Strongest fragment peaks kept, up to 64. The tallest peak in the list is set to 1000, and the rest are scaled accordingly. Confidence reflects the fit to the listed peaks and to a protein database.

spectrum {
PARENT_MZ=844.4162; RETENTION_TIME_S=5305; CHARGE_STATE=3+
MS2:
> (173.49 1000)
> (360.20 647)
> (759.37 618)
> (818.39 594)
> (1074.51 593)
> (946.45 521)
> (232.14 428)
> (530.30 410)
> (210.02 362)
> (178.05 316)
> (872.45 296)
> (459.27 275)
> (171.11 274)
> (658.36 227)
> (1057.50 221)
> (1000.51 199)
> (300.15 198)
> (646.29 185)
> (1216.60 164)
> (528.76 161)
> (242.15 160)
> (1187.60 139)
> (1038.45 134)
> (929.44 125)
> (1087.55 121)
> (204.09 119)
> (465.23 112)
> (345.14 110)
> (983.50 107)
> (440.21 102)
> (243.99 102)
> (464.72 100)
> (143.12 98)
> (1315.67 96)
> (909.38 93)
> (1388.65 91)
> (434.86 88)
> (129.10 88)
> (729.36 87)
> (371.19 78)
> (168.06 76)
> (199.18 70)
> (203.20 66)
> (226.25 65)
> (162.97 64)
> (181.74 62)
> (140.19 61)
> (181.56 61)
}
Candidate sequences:
- C(cam)KEDLILQSEQIQQC(cam)QAVQGR (0.98)
Molecular formula: C103H175N33O37S2
Theoretical neutral mass: 2530.2268 Da
Precursor mass error: -0.0 ppm
Share of listed intensity explained: 65%
Protein's organism: Mus musculus
Observed mass: 2530.227 Da
Marked peaks:
- y2, 232.14
- y3, 360.20
- y4, 459.27
- y5, 530.30
- y6, 658.36
- y7, 818.39
- y8, 946.45
- y9, 1074.51
- y10, 1187.60
- y11, 1315.67
- b5, 646.29
- b6, 759.37
- b7, 872.45
- b8, 1000.51
- b9, 1087.55
- b10, 1216.60
- b12^2+, 729.36
- y8-NH3, 929.44
- y9-NH3, 1057.50
- b6-H2O^2+, 371.19
- b8-NH3, 983.50
- internal-AV-CO, 143.12
- internal-AV, 171.11
- internal-LQ, 242.15
- internal-QSE, 345.14

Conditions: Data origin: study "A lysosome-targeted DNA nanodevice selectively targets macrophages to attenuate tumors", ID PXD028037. Sampled organism(s): Mus musculus. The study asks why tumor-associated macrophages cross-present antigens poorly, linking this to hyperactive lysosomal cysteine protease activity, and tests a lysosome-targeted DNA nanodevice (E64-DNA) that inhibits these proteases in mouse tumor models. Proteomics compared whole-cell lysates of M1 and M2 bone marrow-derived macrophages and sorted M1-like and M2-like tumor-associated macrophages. Proteolysis was carried out with trypsin. Acquisition details: instrument Orbitrap Fusion Lumos, fragmentation HCD.